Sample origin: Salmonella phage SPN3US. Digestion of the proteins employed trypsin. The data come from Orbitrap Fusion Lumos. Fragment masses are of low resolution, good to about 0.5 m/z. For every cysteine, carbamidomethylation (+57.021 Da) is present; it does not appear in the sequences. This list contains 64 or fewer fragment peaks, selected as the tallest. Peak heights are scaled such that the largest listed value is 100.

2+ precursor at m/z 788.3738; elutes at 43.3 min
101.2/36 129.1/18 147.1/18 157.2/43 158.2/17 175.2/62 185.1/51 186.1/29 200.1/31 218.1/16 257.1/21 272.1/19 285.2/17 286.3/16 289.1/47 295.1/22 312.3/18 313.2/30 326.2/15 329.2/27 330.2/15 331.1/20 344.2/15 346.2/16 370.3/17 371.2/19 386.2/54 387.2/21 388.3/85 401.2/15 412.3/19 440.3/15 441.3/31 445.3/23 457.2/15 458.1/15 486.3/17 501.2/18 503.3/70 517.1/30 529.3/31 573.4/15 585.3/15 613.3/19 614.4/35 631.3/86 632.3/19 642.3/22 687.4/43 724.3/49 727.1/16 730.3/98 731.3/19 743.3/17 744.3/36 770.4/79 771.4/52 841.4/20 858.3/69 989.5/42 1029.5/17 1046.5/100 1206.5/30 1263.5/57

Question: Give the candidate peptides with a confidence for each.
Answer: IAQGCGMQVQDVNR (99%)

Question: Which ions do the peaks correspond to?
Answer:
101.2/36 [?] 129.1/18 [?] 147.1/18 [?] 157.2/43 [a2] 158.2/17 [?] 175.2/62 [y1] 185.1/51 [b2] 186.1/29 [?] 200.1/31 [?] 218.1/16 [?] 257.1/21 [?] 272.1/19 [y2-NH3] 285.2/17 [a3] 286.3/16 [?] 289.1/47 [y2] 295.1/22 [b3-H2O] 312.3/18 [?] 313.2/30 [b3] 326.2/15 [?] 329.2/27 [?] 330.2/15 [?] 331.1/20 [?] 344.2/15 [?] 346.2/16 [?] 370.3/17 [b4] 371.2/19 [y3-NH3] 386.2/54 [?] 387.2/21 [?] 388.3/85 [y3] 401.2/15 [?] 412.3/19 [?] 440.3/15 [?] 441.3/31 [?] 445.3/23 [?] 457.2/15 [?] 458.1/15 [?] 486.3/17 [y4-NH3 or y8-H2O^2+] 501.2/18 [?] 503.3/70 [y4] 517.1/30 [?] 529.3/31 [?] 573.4/15 [?] 585.3/15 [?] 613.3/19 [y5-H2O] 614.4/35 [?] 631.3/86 [y5] 632.3/19 [?] 642.3/22 [?] 687.4/43 [?] 724.3/49 [?] 727.1/16 [?] 730.3/98 [y6] 731.3/19 [y6 isotope] 743.3/17 [?] 744.3/36 [?] 770.4/79 [?] 771.4/52 [?] 841.4/20 [y7-NH3] 858.3/69 [y7] 989.5/42 [y8] 1029.5/17 [y9-NH3] 1046.5/100 [y9] 1206.5/30 [y10] 1263.5/57 [y11]

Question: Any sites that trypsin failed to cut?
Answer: It has none.

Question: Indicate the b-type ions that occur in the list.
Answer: b2, b3 and b4.